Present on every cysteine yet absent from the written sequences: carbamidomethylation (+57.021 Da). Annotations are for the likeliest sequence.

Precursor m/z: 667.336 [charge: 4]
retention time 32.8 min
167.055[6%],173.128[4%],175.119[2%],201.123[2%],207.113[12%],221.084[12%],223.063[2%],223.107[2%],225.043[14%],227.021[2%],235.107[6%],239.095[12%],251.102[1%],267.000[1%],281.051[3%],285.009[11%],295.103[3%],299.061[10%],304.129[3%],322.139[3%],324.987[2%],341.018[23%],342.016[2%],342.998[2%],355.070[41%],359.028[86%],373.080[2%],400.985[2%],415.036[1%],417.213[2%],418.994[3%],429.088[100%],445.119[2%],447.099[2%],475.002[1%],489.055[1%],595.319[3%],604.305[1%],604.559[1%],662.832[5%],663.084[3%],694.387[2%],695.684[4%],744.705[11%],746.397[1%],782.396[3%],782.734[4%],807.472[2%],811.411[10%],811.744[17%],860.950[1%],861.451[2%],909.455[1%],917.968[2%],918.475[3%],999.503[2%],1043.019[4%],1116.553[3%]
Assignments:
y1: 175.12
a2: 207.11
b2: 235.11
b3-H2O: 304.13
b3: 322.14
b4-H2O: 417.21
y4: 595.32
precursor-H2O⁴⁺: 662.83
precursor-NH3⁴⁺: 663.08
y5: 694.39
y17³⁺: 695.68
y18³⁺: 744.71
y12²⁺: 746.40
y19³⁺: 782.40
y19³⁺+i: 782.73
y6: 807.47
y20³⁺: 811.41
y20³⁺+i: 811.74
y14²⁺: 860.95
y14²⁺+i: 861.45
y15-NH3²⁺: 909.46
y15²⁺: 917.97
y15²⁺+i: 918.48
y16²⁺: 999.50
y17²⁺: 1043.02
y18²⁺: 1116.55
Putative peptide: AYSLFSYNTQGRDNELLVYKER (almost certain, 99%)
PTMs: none; Elemental formula: C119H180N32O38; Matched intensity: 24%; Order taken from the database: A1-Y2, T9-Q10, G11-L16, Y19-E21

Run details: Sample conditions: material: plasma. The proteins were cleaved with trypsin. The technique used to fragment the peptides was HCD.